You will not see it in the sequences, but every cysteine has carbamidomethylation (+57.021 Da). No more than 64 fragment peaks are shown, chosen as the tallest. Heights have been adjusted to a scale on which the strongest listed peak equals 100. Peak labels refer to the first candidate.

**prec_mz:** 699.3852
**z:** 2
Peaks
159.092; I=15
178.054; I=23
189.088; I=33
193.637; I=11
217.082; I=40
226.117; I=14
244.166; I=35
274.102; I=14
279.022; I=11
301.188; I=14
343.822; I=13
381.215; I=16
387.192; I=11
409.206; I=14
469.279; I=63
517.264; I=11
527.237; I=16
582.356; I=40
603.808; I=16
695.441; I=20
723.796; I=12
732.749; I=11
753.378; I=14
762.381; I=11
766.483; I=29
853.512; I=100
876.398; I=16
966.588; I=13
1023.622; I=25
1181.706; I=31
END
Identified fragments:
y2 +PK: 244.17
y4 +PQ: 469.28
y5 +L: 582.36
y6 +L: 695.44
y7 +A: 766.48
y8 +S: 853.51
y9 +L: 966.59
y10 +G: 1023.62
y12 +GT: 1181.71
b2 +SE: 217.08
b3 +G: 274.10
b6-H2O: 527.24
a2: 189.09
int. PQ: 226.12
Matches:
  SEGTGLSALLPQPK (prob. 99%)
Modifications: none | Monoisotopic mass: 1396.7562 Da | Share of listed intensity explained: 68% | Bonds covered: 10 of 13 | Organism: Homo sapiens | Measured neutral mass: 1396.756 Da | Residues the ladder does not order: S1-E2, P11-Q12, P13-K14

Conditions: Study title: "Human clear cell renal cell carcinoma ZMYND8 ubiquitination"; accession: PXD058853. Organism: Homo sapiens. Sample details: strain: HEK293T; material: cell lysate immunoprecipitate; genotype: overexpression of tagged ZMYND8, ubiquitin and SPOP. Proteins were proteolysed with trypsin. Instrument | LTQ Orbitrap Elite. Peaks come from MaxQuant's processed lists, in which most multiply charged fragments are given as 1+.